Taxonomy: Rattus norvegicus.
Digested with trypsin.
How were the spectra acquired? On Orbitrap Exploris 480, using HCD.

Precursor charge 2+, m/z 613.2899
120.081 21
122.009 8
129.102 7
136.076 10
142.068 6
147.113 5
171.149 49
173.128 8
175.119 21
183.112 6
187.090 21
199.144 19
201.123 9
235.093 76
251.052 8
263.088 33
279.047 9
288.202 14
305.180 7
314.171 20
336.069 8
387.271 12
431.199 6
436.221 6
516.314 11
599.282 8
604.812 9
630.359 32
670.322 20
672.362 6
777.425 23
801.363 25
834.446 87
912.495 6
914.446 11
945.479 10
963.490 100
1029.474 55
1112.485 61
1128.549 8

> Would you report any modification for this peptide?
Reportable modification: yes; methylthio (MMTS) blocking on C2.

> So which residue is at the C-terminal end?
Arginine [R].

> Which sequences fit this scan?
1) LC[+45.9877]EGFNEVLR (0.99)

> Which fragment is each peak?
y1 +R: 175.119
y2 +L: 288.202
y3 +V: 387.271
y4 +E: 516.314
y5 +N: 630.359
y6 +F: 777.425
y7 +G: 834.446
y8 +E: 963.490
y9 +C[+45.9877]: 1112.485
b2 +LC[+45.9877]: 263.088
y8-H2O: 945.479
a2: 235.093
C[+45.9877]E-CO internal: 251.052
C[+45.9877]E internal: 279.047
C[+45.9877]EG internal: 336.069
immonium F: 120.081

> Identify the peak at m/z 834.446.
The signal at m/z 834.446 corresponds to y7, namely the last 7 residues (GFNEVLR), charge 1+.

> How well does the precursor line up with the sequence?
The deviation from the calculated m/z of 613.2888 is +1.7 ppm.

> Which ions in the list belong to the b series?
b2.